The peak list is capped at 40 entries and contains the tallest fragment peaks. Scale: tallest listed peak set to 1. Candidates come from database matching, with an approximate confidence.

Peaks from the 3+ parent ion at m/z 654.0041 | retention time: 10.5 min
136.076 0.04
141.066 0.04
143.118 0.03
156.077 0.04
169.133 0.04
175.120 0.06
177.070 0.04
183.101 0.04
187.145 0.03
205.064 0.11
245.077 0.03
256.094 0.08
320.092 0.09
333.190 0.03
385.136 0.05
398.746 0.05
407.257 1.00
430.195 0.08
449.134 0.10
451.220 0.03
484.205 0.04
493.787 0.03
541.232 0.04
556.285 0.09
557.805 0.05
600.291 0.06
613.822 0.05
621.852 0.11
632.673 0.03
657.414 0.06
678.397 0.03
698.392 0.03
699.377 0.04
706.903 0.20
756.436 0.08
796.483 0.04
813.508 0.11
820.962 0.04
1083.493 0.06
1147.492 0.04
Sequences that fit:
- M(ox)GDEVGIKEGDPVKRTGR | 99%
Modified residues: oxidation on M1
Formula: C80H138N26O29S
Calculated monoisotopic mass: 1958.9844 Da
Intensity explained: 81%
Bond coverage: 10 of 17
Protein match: ATP synthase subunit alpha (atpA, A0A0K2G725)
Protein's organism: Nitrospira moscoviensis
Measured neutral mass: 1958.990 Da
Specificity: one end was not made by the enzyme
Order not fixed by the main ion series: M1-G2, E9-D11, P12-R15, T16-G17
Interpreted peaks:
136.076 0.04 unknown
141.066 0.04 b2-CH4SO
143.118 0.03 unknown
156.077 0.04 unknown
169.133 0.04 unknown
175.120 0.06 y1
177.070 0.04 a2
183.101 0.04 unknown
187.145 0.03 unknown
205.064 0.11 b2
245.077 0.03 int DE
256.094 0.08 b3-CH4SO
320.092 0.09 b3
333.190 0.03 y3
385.136 0.05 b4-CH4SO
398.746 0.05 y7-NH3++
407.257 1.00 y7++
430.195 0.08 int KEGD
449.134 0.10 b4
451.220 0.03 unknown
484.205 0.04 b5-CH4SO
493.787 0.03 unknown
541.232 0.04 unknown
556.285 0.09 unknown
557.805 0.05 y10++
600.291 0.06 unknown
613.822 0.05 unknown
621.852 0.11 y11++
632.673 0.03 parent-CH4SO+++
657.414 0.06 unknown
678.397 0.03 y12++
698.392 0.03 y13-NH3++
699.377 0.04 unknown
706.903 0.20 y13++
756.436 0.08 y14++
796.483 0.04 y7-NH3
813.508 0.11 y7
820.962 0.04 y15++
1083.493 0.06 b11-CH4SO
1147.492 0.04 b11

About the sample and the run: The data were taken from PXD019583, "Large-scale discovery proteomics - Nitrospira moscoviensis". Species: Nitrospira moscoviensis. Proteins were proteolysed with chymotrypsin. Acquisition was done on Q Exactive.